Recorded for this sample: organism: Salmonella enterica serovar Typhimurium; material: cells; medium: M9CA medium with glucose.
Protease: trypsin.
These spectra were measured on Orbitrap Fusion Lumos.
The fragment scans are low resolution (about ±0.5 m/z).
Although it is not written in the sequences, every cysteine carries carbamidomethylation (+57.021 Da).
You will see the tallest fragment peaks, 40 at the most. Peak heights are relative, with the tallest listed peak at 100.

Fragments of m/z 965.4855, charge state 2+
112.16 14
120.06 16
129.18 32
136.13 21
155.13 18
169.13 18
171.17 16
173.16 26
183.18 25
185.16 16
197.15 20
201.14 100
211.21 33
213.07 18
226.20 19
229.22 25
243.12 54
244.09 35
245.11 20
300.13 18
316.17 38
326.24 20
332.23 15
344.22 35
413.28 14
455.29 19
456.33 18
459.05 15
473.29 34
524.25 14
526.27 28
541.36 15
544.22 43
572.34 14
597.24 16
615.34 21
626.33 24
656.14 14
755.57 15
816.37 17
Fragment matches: 201.14 = a2; 211.21 = b2-H2O; 229.22 = b2; 316.17 = a3; 326.24 = b3-H2O; 332.23 = y3; 344.22 = b3; 413.28 = y4-H2O; 455.29 = b4-H2O; 473.29 = b4; 526.27 = b5-H2O; 544.22 = b5; 597.24 = b6-H2O; 615.34 = b6; 816.37 = b8
Best candidate: [+42.0106]-SVDEAANSDIVDKLVAEL, 0.35
Neutral mass: 1928.956 Da